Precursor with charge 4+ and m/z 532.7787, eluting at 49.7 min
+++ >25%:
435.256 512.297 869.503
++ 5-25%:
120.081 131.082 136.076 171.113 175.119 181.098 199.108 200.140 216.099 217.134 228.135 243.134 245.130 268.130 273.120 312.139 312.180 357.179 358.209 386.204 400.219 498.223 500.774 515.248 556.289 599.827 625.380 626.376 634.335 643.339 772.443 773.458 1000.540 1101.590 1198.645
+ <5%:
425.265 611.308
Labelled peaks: 120.08 F immonium | 131.08 a2+ | 171.11 int(PT-CO) | 175.12 y1+ | 181.10 int(PT-H2O) | 199.11 int(PT) | 200.14 int(NL-CO) | 216.10 int(SQ) | 217.13 int(PF-CO) | 228.14 int(NL) | 243.13 int(LE) | 245.13 int(PF) | 273.12 b3+ | 312.18 y2+ | 357.18 int(NLE) | 358.21 a4+ | 386.20 b4+ | 400.22 y10+++ | 425.27 y3+ | 435.26 y7++ | 498.22 b5-NH3+ | 500.77 y8++ | 512.30 y4+ | 515.25 b5+ | 599.83 y10++ | 611.31 b6-NH3+ | 625.38 y5+ | 634.34 y11-H2O++ | 643.34 y11++ | 772.44 y6+ | 869.50 y7+ | 1000.54 y8+ | 1101.59 y9+ | 1198.65 y10+
Peptide call: ASNLEISQSPTMPFLSLHR - very strong
Modified residues: none
Molecular formula: C93H150N26O29S
Calculated mass: 2127.0783 Da
Precursor error: +3.5 ppm
Cleavages seen: 14 of 18
From protein: TIR domain-containing adapter molecule 1 (TICAM1, Q8IUC6)
Taxon: Homo sapiens

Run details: The biological material was derived from Homo sapiens. The fragments were produced by HCD.